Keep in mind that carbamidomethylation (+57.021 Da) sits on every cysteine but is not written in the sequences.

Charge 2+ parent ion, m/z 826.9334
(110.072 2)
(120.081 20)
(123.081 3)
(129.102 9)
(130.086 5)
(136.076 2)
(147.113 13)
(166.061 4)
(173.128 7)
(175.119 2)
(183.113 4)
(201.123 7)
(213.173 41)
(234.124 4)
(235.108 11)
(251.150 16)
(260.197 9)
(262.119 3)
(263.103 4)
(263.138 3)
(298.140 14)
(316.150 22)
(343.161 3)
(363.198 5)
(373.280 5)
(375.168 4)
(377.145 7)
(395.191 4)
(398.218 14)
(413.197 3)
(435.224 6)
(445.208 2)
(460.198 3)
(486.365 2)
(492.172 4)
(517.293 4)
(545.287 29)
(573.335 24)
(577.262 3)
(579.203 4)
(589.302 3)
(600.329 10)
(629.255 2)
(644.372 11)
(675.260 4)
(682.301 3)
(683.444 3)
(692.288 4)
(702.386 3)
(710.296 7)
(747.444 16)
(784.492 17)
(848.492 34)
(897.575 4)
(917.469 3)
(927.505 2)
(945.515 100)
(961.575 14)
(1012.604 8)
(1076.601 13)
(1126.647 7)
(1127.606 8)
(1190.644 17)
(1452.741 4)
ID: LSDFNDITNM[Oxidation]LLLK, 99%
Elemental formula: C73H121N17O24S; Theoretical neutral mass: 1651.8491 Da; Error: +1.9 ppm; Cleavages seen: 11 of 13; Protein: DNA-dependent protein kinase catalytic subunit (PRKDC, P78527); Location: 3656-3669; Measured neutral mass: 1651.852 Da
Annotated peaks: 147.113 y1, 260.197 y2, 373.280 y3, 486.365 y4, 747.444 y6, 848.492 y7, 961.575 y8, 1076.601 y9, 1190.644 y10, 1452.741 y12, 201.123 b2, 316.150 b3, 577.262 b5, 692.288 b6, 129.102 y1-H2O, 130.086 y1-NH3, 683.444 y6-CH4SO, 784.492 y7-CH4SO, 897.575 y8-CH4SO, 1012.604 y9-CH4SO, 1126.647 y10-CH4SO, 183.113 b2-H2O, 298.140 b3-H2O, 445.208 b4-H2O, 675.260 b6-NH3, 173.128 a2, 343.161 int NDI, 375.168 int NM[Oxidation]L, 377.145 int DFN, 492.172 int DFND, 120.081 immonium F

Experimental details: The sample material stems from Homo sapiens. Sample conditions: strain: HEK293; material: cell lysate pull-down (bound fraction); extract: nanotrap immunoprecipitation. Protease for the digest: trypsin. Instrument: Q Exactive HF. The peak lists were processed by MaxQuant, which moves fragments of known charge to their 1+ m/z.